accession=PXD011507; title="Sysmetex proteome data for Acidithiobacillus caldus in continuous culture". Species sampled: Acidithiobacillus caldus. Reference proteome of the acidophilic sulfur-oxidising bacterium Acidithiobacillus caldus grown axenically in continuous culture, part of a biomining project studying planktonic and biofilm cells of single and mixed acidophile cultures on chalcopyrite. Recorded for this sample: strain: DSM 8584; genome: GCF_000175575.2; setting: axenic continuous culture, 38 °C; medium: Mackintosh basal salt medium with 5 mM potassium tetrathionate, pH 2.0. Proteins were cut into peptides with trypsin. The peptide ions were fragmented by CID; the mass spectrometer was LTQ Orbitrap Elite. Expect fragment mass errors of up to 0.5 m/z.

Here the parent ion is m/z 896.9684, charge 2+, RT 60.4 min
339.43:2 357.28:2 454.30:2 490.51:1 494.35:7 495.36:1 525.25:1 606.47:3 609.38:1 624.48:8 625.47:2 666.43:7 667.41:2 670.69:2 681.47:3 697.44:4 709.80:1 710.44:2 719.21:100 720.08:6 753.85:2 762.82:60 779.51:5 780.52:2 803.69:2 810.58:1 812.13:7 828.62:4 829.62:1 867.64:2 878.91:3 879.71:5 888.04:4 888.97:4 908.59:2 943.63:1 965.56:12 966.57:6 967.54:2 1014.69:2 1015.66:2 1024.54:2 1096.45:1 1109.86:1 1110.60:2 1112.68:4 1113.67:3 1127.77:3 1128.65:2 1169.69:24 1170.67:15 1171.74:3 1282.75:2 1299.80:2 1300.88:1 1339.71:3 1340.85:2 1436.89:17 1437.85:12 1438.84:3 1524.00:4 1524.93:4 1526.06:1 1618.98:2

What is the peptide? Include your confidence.
VAVSPGIGFGELGDGYVR
Confidence in the match: almost certain, 99%

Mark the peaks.
b4 357.28
y4 494.35
y4 13C 495.36
b7-H2O 606.47
y5 609.38
b7 624.48
b7 13C 625.47
y6 666.43
y6 13C 667.41
b8 681.47
y14++ 719.21
y15++ 762.82
y7 779.51
y7 13C 780.52
b9-H2O 810.58
y16++ 812.13
b9 828.62
b9 13C 829.62
precursor-H2O++ 888.04
y8 908.59
y9 965.56
y9 13C 966.57
b11 1014.69
b11 13C 1015.66
y10 1112.68
y10 13C 1113.67
b12 1127.77
b12 13C 1128.65
y11 1169.69
y11 13C 1170.67
y12 1282.75
b14 1299.80
b14 13C 1300.88
y13 1339.71
y13 13C 1340.85
y14 1436.89
y14 13C 1437.85
y15 1524.00
y15 13C 1524.93
b17 1618.98

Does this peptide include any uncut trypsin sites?
Zero.

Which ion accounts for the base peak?
The identity of the m/z 719.21 peak is y14++: the last 14 residues (PGIGFGELGDGYVR), charge 2+.

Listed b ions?
b4, b7, b8, b9, b11, b12, b14 and b17.